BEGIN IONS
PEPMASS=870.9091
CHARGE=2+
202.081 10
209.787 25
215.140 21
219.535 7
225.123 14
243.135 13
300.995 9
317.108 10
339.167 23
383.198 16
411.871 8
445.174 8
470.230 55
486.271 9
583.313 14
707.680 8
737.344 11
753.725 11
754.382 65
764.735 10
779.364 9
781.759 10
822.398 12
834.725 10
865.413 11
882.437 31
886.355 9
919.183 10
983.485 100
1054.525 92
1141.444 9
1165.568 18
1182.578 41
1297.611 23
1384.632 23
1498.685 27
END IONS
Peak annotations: 383.198 (y3+ +SDR[+6.0201]), 470.230 (y4+ +S), 583.313 (y5+ +I), 754.382 (y7+ +GN), 882.437 (y8+ +Q), 983.485 (y9+ +T), 1054.525 (y10+ +A), 1182.578 (y11+ +Q), 1297.611 (y12+ +D), 1384.632 (y13+ +S), 1498.685 (y14+ +N), 243.135 (b2+ +EI), 737.344 (y7-NH3+), 865.413 (y8-NH3+), 1165.568 (y11-NH3+), 225.123 (b2-H2O+), 339.167 (b3-H2O+), 215.140 (a2+), 202.081 (internal-NS), 317.108 (internal-NSD)
What it could be:
- EINSDQATQGNISSDR[+6.0201]: 0.99
Modified residues: a heavy SILAC label on R16
Formula: C61[13C]6H111N23O31
Theoretical neutral mass: 1739.8018 Da

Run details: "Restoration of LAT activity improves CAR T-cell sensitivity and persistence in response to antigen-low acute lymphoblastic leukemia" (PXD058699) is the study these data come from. This one is from Homo sapiens. enzyme=trypsin. The experiment used Q Exactive HF-X as its mass spectrometer. Fragment peaks have been charge-reduced to 1+ wherever their charge could be determined.